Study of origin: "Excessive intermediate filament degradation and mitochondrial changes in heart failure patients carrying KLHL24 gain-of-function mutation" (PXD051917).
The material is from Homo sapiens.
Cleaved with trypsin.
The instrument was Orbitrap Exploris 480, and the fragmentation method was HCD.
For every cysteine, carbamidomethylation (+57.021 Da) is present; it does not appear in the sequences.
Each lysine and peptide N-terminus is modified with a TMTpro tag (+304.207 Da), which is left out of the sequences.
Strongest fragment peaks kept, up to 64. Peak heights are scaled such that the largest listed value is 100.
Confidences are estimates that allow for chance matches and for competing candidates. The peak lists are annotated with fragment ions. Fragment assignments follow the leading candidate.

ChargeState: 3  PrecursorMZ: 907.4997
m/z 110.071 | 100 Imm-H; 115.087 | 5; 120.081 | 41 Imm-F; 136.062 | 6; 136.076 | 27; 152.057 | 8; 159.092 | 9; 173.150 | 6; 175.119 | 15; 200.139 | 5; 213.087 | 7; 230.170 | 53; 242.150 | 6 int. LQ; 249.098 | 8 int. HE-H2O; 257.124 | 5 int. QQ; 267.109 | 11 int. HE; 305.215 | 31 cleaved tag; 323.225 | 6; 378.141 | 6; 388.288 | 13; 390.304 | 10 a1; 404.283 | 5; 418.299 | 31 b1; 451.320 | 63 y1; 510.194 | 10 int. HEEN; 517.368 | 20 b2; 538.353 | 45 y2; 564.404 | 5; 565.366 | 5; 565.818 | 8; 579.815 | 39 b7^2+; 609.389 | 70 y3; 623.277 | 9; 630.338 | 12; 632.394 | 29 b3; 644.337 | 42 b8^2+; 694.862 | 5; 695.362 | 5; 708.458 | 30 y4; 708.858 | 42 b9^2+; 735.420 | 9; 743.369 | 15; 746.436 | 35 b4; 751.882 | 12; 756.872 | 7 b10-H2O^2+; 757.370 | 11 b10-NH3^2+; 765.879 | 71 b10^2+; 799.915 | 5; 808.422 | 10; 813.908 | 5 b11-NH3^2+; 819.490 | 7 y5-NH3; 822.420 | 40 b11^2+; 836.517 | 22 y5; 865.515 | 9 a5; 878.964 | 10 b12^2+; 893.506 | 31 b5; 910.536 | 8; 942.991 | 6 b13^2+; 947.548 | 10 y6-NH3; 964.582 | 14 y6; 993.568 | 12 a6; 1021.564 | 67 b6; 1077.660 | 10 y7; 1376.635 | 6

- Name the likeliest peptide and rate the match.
  LVDNFQHEENLLQQVASK
Estimated confidence: confident, 99%

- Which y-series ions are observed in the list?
  y1, y2, y3, y4, y5, y6 and y7.

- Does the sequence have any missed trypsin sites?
  Missed sites: 0.

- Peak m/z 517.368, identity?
  At m/z 517.368 the ion is b2, which denotes the first 2 residues (LV), charge 1+.

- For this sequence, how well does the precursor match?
  Theoretical m/z = 907.5003, thus error = -0.6 ppm.